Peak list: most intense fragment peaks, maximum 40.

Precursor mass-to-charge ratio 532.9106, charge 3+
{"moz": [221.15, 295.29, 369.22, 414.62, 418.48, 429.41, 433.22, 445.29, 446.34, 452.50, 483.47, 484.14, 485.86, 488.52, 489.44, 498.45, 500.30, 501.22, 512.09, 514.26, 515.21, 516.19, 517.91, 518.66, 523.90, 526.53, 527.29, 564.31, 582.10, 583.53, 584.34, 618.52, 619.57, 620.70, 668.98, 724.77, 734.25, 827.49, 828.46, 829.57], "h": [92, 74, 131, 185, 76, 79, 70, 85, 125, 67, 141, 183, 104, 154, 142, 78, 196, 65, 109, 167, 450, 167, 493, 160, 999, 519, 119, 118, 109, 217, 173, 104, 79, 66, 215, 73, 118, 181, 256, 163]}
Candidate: no peptide assigned

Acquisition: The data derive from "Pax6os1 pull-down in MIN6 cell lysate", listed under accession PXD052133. Taxonomy: Mus musculus. RNA pull-down to identify proteins binding the lncRNA Pax6os1 in the mouse insulinoma beta cell line MIN6. In vitro transcribed aptamer-tagged Pax6os1 or a control Slc16a1 3' UTR RNA was incubated with heavy or light SILAC-labelled MIN6 lysates respectively, and the eluates were mixed and analysed in two replicate sets. The sample: strain: MIN6; material: cell lysate; treatment: RNA pull-down; bait: Pax6os1 (heavy) mixed with Slc16a1 3' UTR control (light). The proteins were cleaved with trypsin. Instrument = Orbitrap Fusion; fragmentation = CID. Fragment m/z values are accurate only to about 0.5.